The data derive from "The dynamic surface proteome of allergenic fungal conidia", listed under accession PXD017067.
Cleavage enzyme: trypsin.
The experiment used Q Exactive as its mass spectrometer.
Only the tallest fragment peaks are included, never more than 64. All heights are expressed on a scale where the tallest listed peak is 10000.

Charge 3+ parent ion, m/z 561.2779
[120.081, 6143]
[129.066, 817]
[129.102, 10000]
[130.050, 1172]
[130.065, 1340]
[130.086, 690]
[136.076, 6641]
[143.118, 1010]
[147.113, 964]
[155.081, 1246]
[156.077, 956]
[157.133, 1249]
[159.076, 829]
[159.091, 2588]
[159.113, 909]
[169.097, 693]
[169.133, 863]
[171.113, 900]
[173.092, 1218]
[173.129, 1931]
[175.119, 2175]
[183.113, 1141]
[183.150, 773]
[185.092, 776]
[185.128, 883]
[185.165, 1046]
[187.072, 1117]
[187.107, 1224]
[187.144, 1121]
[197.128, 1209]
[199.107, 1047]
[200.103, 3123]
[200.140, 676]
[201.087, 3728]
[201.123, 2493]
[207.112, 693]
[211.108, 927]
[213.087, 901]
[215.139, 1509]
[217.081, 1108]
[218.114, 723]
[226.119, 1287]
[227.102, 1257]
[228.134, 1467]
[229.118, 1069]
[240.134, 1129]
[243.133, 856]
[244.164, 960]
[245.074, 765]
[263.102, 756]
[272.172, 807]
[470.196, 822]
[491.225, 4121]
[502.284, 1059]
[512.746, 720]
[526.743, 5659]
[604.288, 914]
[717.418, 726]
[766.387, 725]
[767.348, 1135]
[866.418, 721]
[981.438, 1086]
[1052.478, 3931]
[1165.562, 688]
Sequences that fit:
1) ISHEHYVDAIAEVQA | 0.99
Mods: none
Molecular formula: C74H112N20O25
Precursor mass error: +0.7 ppm
Matched intensity: 37%
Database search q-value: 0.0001
Source protein: 26S proteasome regulatory subunit 6A (AA0117_g1746, A0A177DBE7)
Position in protein: 436-450
Measured neutral mass: 1680.812 Da
Order taken from the database: I1-S2, H3-H5, A11-V13, Q14-A15
Assignments:
[120.081, 6143] ?
[129.066, 817] ?
[129.102, 10000] ?
[130.050, 1172] ?
[130.065, 1340] ?
[130.086, 690] ?
[136.076, 6641] immonium Y
[143.118, 1010] ?
[147.113, 964] ?
[155.081, 1246] ?
[156.077, 956] ?
[157.133, 1249] ?
[159.076, 829] ?
[159.091, 2588] ?
[159.113, 909] ?
[169.097, 693] ?
[169.133, 863] ?
[171.113, 900] ?
[173.092, 1218] ?
[173.129, 1931] a2
[175.119, 2175] ?
[183.113, 1141] b2-H2O
[183.150, 773] ?
[185.092, 776] ?
[185.128, 883] ?
[185.165, 1046] ?
[187.072, 1117] ?
[187.107, 1224] ?
[187.144, 1121] ?
[197.128, 1209] ?
[199.107, 1047] ?
[200.103, 3123] y2-H2O
[200.140, 676] ?
[201.087, 3728] y2-NH3
[201.123, 2493] b2
[207.112, 693] ?
[211.108, 927] ?
[213.087, 901] ?
[215.139, 1509] ?
[217.081, 1108] ?
[218.114, 723] y2
[226.119, 1287] ?
[227.102, 1257] ?
[228.134, 1467] ?
[229.118, 1069] ?
[240.134, 1129] ?
[243.133, 856] ?
[244.164, 960] ?
[245.074, 765] ?
[263.102, 756] ?
[272.172, 807] ?
[470.196, 822] ?
[491.225, 4121] b8^2
[502.284, 1059] ?
[512.746, 720] ?
[526.743, 5659] b9^2
[604.288, 914] b5
[717.418, 726] ?
[766.387, 725] ?
[767.348, 1135] b6
[866.418, 721] b7
[981.438, 1086] b8
[1052.478, 3931] b9
[1165.562, 688] b10